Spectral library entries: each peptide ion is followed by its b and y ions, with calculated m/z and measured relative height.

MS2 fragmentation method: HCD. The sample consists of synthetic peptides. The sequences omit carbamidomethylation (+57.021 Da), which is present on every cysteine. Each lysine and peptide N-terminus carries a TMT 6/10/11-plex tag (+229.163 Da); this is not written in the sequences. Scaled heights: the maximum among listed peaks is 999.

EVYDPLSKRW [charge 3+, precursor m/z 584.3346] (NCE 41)
205.097[20] <y1>
359.213[310] <b1>
361.198[20] <y2>
403.248[20] <y4 2+>
458.281[260] <b2>
459.790[10] <y5 2+>
508.316[939] <y6 2+>
621.345[160] <b3>
647.361[10] <y8 2+>
696.896[30] <y9 2+>
736.371[999] <b4>
805.488[30] <y4>
833.424[10] <b5>
918.572[20] <y5>
946.508[10] <b6>
1015.625[70] <y6>
1293.715[20] <y8>

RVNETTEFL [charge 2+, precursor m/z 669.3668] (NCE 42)
132.102[390] <y1>
279.170[509] <y2>
364.716[549] <b4 2+>
386.271[270] <b1>
415.240[519] <b5 2+>
465.764[579] <b6 2+>
485.340[90] <b2>
530.285[999] <b7 2+>
599.383[100] <b3>
728.425[220] <b4>
829.473[100] <b5>
930.521[160] <b6>
1059.563[330] <b7>

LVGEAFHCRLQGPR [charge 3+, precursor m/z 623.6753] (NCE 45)
175.119[470] <y1>
272.172[120] <y2>
329.193[190] <y3>
343.254[569] <b1>
442.323[270] <b2>
443.737[30] <y7 2+>
457.252[140] <y4>
492.279[40] <b7 2+>
499.344[320] <b3>
512.267[40] <y8 2+>
570.336[250] <y5>
572.295[30] <b8 2+>
585.801[30] <y9 2+>
621.320[80] <y10 2+>
628.387[999] <b4>
650.345[60] <b9 2+>
699.424[599] <b5>
714.352[30] <y12 2+>
763.886[40] <y13 2+>
799.427[20] <b12 2+>
846.492[260] <b6>
886.468[30] <y7>
983.551[30] <b7>
1143.582[30] <b8>
1170.595[30] <y9>
1370.675[30] <y11>

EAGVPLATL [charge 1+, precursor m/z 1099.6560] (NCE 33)
233.150[20] <y2>
304.187[10] <y3>
359.213[180] <b1>
430.250[140] <b2>
487.271[699] <b3>
514.324[140] <y5>
586.340[999] <b4>
683.393[50] <b5>
741.451[10] <y8>
796.477[90] <b6>
867.514[60] <b7>
968.561[20] <b8>

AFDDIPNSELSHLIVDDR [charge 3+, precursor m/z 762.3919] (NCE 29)
175.119[290] <y1>
290.146[839] <y2>
477.754[80] <y8 2+>
504.241[70] <y4>
534.296[80] <y9 2+>
563.303[60] <b3>
617.325[430] <y5>
678.330[589] <b4>
730.409[410] <y6>
747.881[799] <y13 2+>
778.383[290] <b12 2+>
791.414[999] <b5>
804.423[120] <y14 2+>
834.925[509] <b13 2+>
867.468[280] <y7>
891.467[290] <b14 2+>
941.001[80] <b15 2+>
954.500[220] <y8>
998.515[949] <b16 2+>
1056.028[90] <b17 2+>
1067.584[90] <y9>
1218.584[110] <b9>
1418.700[220] <b11>

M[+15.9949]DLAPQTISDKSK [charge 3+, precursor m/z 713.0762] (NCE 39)
376.276[210] <y1>
377.206[50] <b1>
410.786[999] <y3 2+>
463.308[210] <y2>
468.300[80] <y4 2+>
492.233[150] <b2>
511.816[160] <y5 2+>
568.358[110] <y6 2+>
605.317[100] <b3>
618.882[90] <y7 2+>
676.354[200] <b4>
682.911[30] <y8 2+>
731.438[589] <y9 2+>
766.956[110] <y10 2+>
820.566[110] <y3>
823.498[80] <y11 2+>
881.012[60] <y12 2+>
935.593[50] <y4>
1022.625[160] <y5>
1135.709[40] <y6>
1236.756[40] <y7>
1461.868[30] <y9>

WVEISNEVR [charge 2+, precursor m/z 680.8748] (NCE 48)
175.119[999] <y1>
274.187[799] <y2>
359.198[30] <y6 2+>
403.230[50] <y3>
416.250[629] <b1>
515.318[360] <b2>
517.273[30] <y4>
604.305[70] <y5>
644.361[689] <b3>
717.389[110] <y6>
757.445[130] <b4>
844.477[80] <b5>
846.432[40] <y7>
945.500[60] <y8>
958.520[50] <b6>
1087.562[10] <b7>

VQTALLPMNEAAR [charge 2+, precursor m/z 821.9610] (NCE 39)
175.119[589] <y1>
246.156[70] <y2>
317.193[360] <y3>
329.239[829] <b1>
446.236[70] <y4>
457.297[480] <b2>
558.345[330] <b3>
560.279[80] <y5>
629.382[679] <b4>
691.319[30] <y6>
742.466[999] <b5>
788.372[649] <y7>
855.550[789] <b6>
901.456[240] <y8>
1014.540[210] <y9>
1083.643[50] <b8>
1085.577[250] <y10>
1186.625[300] <y11>
1314.683[430] <y12>

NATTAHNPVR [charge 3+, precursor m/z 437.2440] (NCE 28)
175.119[240] <y1>
186.124[20] <y3 2+>
274.187[20] <y2>
311.675[599] <y5 2+>
344.213[60] <b1>
347.193[100] <y6 2+>
371.240[959] <y3>
397.717[50] <y7 2+>
413.224[440] <b6 2+>
415.250[140] <b2>
448.241[40] <y8 2+>
470.246[589] <b7 2+>
483.759[10] <y9 2+>
485.283[999] <y4>
516.298[170] <b3>
518.772[60] <b8 2+>
568.307[50] <b9 2+>
617.346[400] <b4>
622.342[370] <y5>
688.383[829] <b5>
693.379[110] <y6>
794.427[50] <y7>
825.442[20] <b6>
895.474[20] <y8>

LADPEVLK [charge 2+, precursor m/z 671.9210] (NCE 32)
343.254[150] <b1>
376.276[160] <y1>
414.291[110] <b2>
489.360[120] <y2>
529.318[999] <b3>
588.428[90] <y3>
717.471[20] <y4>
755.414[80] <b5>
814.524[909] <y5>
854.482[70] <b6>
929.551[70] <y6>
967.566[50] <b7>
1000.588[100] <y7>